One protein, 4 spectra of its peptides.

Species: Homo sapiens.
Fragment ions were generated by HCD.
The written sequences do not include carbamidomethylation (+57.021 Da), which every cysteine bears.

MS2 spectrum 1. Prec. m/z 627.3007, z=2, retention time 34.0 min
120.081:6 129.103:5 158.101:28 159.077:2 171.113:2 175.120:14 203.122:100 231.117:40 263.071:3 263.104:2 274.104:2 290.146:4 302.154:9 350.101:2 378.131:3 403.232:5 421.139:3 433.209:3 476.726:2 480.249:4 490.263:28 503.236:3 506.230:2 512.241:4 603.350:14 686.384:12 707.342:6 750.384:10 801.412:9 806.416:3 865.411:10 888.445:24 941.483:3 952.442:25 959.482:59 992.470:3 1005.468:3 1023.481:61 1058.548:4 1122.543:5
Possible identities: {"MVASDM(ox)ISLDR": "99%"}
Fragment annotation:
159.077: internal AS
171.113: internal VA
175.120: y1
203.122: a2
231.117: b2
263.071: internal DM(ox)
274.104: internal ASD
290.146: y2
302.154: b3
350.101: internal SDM(ox)
403.232: y3
421.139: internal ASDM(ox)
433.209: y7^2
476.726: y8^2
490.263: y4
503.236: y9-H2O^2
512.241: y9^2
603.350: y5
686.384: y6-CH4SO
750.384: y6
801.412: y7-CH4SO
865.411: y7
888.445: y8-CH4SO
952.442: y8
959.482: y9-CH4SO
1005.468: y9-H2O
1023.481: y9
1058.548: y10-CH4SO
1122.543: y10

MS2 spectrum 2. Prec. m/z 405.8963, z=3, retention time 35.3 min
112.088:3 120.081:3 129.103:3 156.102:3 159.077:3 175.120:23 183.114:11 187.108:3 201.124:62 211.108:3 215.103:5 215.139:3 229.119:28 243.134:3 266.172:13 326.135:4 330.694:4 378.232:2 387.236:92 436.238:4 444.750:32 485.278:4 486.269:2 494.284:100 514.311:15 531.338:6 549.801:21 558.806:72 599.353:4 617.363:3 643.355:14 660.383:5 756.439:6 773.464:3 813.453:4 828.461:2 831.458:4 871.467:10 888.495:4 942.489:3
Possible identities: {"VEVDLESIRR": "99%"}
Fragment annotation:
112.088: immonium R-NH3
175.120: y1
187.108: internal VD-CO
201.124: a2
211.108: b2-H2O
215.103: internal VD
215.139: internal LE-CO
229.119: b2
243.134: internal LE
266.172: y4^2
330.694: y5^2
378.232: y6-H2O^2
387.236: y6^2
436.238: y7-NH3^2
444.750: y7^2
485.278: y8-H2O^2
486.269: internal ESIR
494.284: y8^2
514.311: y4-NH3
531.338: y4
549.801: y9-H2O^2
558.806: y9^2
643.355: y5-NH3
660.383: y5
756.439: y6-NH3
773.464: y6
871.467: y7-NH3
888.495: y7

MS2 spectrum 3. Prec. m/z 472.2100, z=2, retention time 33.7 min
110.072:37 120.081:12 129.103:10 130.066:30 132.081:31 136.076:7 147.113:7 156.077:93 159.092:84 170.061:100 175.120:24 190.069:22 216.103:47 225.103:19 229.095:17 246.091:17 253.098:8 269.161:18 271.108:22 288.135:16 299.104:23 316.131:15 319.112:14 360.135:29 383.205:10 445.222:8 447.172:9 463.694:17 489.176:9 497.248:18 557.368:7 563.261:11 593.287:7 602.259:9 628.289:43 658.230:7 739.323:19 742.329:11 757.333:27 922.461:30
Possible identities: {"WEMNNIH": "99%"}
Fragment annotation:
110.072: immonium H
156.077: y1
159.092: immonium W
229.095: internal NN
246.091: internal MN
269.161: y2
288.135: a2
316.131: b2
360.135: internal MNN
383.205: y3
447.172: b3
463.694: precursor-NH3^2
489.176: internal EMNN
497.248: y4
628.289: y5
658.230: b5-NH3
739.323: y6-H2O
757.333: y6

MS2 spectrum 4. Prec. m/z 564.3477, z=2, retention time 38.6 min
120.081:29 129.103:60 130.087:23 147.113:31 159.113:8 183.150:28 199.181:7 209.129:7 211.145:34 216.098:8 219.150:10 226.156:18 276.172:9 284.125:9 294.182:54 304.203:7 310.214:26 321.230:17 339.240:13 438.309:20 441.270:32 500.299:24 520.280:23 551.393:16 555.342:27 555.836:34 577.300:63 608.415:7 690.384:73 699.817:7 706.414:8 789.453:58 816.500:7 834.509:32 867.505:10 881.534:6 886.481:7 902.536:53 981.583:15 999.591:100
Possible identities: {"KPLVLGPEFK": "99%"}
Fragment annotation:
120.081: immonium F
129.103: y1-H2O
130.087: y1-NH3
147.113: y1
183.150: internal PL-CO
209.129: b2-NH3
211.145: internal PL
226.156: b2
276.172: y2-H2O
284.125: internal GPE
294.182: y2
310.214: internal PLV
321.230: b3-H2O
339.240: b3
438.309: b4
500.299: y9^2
520.280: y4
551.393: b5
555.342: precursor-H2O^2
555.836: precursor-NH3^2
577.300: y5
608.415: b6
690.384: y6
789.453: y7
816.500: b8-H2O
834.509: b8
902.536: y8
981.583: b9
999.591: y9

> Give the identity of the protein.
N-acetylgalactosaminyltransferase 7 (GALNT7, Q86SF2).

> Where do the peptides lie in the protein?
VEVDLESIRR (78-87), KPLVLGPEFK (154-163), MVASDMISLDR (177-187), WEMNNIH (649-655).

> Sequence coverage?
The peptides include 38 of the 657 residues of the protein (6%).